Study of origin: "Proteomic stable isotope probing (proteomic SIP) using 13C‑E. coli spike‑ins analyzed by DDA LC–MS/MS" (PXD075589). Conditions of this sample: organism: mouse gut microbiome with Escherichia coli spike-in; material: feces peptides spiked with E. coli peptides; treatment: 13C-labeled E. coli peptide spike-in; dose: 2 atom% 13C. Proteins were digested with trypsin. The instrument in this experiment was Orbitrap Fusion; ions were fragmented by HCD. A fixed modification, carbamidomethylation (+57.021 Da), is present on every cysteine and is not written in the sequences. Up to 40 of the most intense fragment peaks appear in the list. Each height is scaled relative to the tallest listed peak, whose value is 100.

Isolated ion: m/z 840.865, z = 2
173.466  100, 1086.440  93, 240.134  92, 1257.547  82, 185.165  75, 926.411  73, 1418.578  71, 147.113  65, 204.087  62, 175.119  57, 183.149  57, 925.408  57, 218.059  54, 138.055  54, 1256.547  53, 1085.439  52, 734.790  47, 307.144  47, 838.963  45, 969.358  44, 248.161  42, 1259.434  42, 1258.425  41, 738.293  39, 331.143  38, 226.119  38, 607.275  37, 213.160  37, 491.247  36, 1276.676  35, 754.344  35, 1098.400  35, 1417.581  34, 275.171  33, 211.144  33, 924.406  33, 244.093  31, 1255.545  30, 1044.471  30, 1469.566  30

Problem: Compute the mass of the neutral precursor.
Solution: 1679.715 Da, calculated as (m/z − 1.00728) × 2.

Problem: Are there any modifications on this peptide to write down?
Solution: No, there is none to report.

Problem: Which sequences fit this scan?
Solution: IVPLCEACGCDVCK (99%)

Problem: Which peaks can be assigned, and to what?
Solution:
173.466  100 none, 1086.440  93 none, 240.134  92 none, 1257.547  82 none, 185.165  75 a2, 926.411  73 none, 1418.578  71 none, 147.113  65 y1, 204.087  62 none, 175.119  57 none, 183.149  57 none, 925.408  57 none, 218.059  54 none, 138.055  54 none, 1256.547  53 none, 1085.439  52 none, 734.790  47 y12++, 307.144  47 y2, 838.963  45 none, 969.358  44 y8, 248.161  42 none, 1259.434  42 y10 isotope, 1258.425  41 y10, 738.293  39 y6, 331.143  38 none, 226.119  38 none, 607.275  37 none, 213.160  37 b2, 491.247  36 none, 1276.676  35 none, 754.344  35 none, 1098.400  35 y9, 1417.581  34 none, 275.171  33 none, 211.144  33 none, 924.406  33 none, 244.093  31 none, 1255.545  30 none, 1044.471  30 none, 1469.566  30 none

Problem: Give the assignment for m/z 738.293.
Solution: The signal at m/z 738.293 corresponds to y6, namely the last 6 residues (GCDVCK), charge 1+.